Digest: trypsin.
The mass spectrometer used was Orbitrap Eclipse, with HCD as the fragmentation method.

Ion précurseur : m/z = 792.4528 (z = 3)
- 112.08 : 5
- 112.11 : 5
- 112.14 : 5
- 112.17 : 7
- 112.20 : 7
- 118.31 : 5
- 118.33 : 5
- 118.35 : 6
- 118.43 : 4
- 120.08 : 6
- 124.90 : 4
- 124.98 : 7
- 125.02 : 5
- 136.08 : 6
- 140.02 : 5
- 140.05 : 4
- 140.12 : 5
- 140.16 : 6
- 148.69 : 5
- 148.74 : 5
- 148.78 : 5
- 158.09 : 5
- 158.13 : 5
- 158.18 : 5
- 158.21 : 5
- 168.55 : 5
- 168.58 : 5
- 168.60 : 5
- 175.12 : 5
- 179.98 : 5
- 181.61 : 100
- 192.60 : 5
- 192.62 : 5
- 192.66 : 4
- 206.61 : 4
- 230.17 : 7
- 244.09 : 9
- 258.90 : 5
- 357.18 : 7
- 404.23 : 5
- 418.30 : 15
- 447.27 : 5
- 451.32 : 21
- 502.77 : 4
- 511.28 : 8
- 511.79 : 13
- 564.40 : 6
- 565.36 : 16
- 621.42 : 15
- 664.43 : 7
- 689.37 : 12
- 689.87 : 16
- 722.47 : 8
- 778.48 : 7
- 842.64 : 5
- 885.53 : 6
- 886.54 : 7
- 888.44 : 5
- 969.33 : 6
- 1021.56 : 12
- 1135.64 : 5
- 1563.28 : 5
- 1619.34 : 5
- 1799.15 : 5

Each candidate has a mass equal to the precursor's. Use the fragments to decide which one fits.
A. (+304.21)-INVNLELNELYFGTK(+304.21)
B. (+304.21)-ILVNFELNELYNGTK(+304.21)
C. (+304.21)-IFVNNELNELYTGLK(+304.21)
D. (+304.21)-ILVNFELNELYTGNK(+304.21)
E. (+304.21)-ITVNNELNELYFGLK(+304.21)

The answer is C. A count of matched b and y ions gives 2 for A, 2 for B, 10 for C, 3 for D and 4 for E.

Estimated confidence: very high, 99%
Interpreted peaks: [(451.32, "y1+"), (565.36, "b2+"), (418.30, "b1+"), (621.42, "y3+"), (1021.56, "b6+"), (722.47, "y4+"), (778.48, "b4+"), (357.18, "int. NEL"), (886.54, "y5+ iso1"), (664.43, "b3+"), (885.53, "y5+"), (564.40, "y2+"), (136.08, "immonium Y"), (120.08, "immonium F")]